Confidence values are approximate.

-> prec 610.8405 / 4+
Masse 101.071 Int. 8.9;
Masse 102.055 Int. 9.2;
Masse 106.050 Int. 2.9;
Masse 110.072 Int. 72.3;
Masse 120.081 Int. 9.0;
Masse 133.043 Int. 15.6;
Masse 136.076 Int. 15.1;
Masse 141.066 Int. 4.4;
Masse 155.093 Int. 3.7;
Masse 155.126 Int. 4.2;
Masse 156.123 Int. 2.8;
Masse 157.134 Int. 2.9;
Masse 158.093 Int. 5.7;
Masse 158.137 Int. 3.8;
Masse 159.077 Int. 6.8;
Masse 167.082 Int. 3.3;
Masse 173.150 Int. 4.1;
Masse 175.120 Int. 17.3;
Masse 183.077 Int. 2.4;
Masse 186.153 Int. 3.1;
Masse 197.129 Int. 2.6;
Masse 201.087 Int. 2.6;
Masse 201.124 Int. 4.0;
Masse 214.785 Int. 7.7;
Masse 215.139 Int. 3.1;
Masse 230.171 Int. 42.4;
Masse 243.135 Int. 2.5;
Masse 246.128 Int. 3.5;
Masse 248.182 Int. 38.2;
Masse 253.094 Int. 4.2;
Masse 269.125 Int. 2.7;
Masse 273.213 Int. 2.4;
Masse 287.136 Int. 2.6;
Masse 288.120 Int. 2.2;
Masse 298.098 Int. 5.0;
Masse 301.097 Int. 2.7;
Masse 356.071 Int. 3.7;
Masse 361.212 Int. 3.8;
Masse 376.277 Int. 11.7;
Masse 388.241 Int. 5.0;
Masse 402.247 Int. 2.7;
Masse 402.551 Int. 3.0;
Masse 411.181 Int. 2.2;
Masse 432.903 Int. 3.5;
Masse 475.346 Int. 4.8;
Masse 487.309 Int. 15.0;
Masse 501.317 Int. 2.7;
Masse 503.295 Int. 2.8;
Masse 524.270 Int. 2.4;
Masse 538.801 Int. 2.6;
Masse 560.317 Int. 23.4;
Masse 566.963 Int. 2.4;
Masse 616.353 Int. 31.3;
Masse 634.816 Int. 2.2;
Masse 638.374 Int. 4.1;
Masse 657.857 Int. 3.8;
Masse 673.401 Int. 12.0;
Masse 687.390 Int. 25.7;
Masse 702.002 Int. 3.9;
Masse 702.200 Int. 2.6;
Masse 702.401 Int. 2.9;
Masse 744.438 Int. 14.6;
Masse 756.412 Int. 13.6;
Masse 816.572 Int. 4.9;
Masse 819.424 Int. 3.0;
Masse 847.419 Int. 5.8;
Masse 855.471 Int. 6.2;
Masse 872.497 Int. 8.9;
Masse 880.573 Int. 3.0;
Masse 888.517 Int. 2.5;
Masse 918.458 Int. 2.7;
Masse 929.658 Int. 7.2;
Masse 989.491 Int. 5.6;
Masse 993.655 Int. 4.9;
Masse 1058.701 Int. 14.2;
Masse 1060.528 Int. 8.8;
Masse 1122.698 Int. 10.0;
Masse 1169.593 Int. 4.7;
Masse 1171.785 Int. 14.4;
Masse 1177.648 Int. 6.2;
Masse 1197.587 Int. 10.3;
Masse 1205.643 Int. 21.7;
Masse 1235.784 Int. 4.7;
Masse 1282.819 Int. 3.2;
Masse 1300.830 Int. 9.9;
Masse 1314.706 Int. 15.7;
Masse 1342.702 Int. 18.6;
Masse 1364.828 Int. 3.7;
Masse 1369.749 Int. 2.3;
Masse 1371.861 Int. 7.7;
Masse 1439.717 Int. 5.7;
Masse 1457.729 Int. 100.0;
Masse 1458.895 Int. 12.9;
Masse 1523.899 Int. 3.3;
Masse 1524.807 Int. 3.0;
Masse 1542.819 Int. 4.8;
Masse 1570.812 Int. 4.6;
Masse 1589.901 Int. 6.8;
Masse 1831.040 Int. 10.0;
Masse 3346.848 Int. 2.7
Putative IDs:
1. (+229.16)-GTVEAC(+57.02)ASAEIEIM(+15.99)K(+229.16)K(+229.16) (probable, 90%)
Calculated monoisotopic mass: 2439.3322 Da; Source protein: Insulin-like growth factor 2 mRNA-binding protein 2 (IGF2BP2, Q9Y6M1); Protein's organism: Homo sapiens; Measured neutral mass: 2439.333 Da; Residues the ladder does not order: G1-T2, S8-A9, M14-K15
Peaks accounted for: E immonium at 102.055, C(cam) immonium at 133.043, cleaved tag at 230.171, y1 at 376.277, b2 at 388.241, b3 at 487.309, b4 at 616.353, b5 at 687.390, y3-CH4SO at 816.572, a6 at 819.424, b6 at 847.419, y3 at 880.573, b7 at 918.458, y4-CH4SO at 929.658, y4 at 993.655, y5-CH4SO at 1058.701, y5 at 1122.698, y6-CH4SO at 1171.785, y6 at 1235.784, y7-CH4SO at 1300.830, y7 at 1364.828, y8-CH4SO at 1371.861, y9-CH4SO at 1458.895

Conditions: The sample originates from Homo sapiens. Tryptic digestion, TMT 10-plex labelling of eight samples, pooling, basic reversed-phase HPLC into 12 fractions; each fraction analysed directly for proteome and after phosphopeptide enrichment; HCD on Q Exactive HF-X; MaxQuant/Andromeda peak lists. Conditions of this sample: strain: iPSC line with NKX2-1 GFP and SFTPC tdTomato reporters; material: iPSC-derived alveolar epithelial type 2 cells; genotype: doxycycline-inducible KRAS G12D in AAVS1; extract: whole proteome; tmt mix: doxycycline vs vehicle. The enzyme used for digestion was trypsin. Instrument for these spectra: Q Exactive HF-X. Where isotope peaks gave a fragment's charge, it was converted to its singly charged m/z.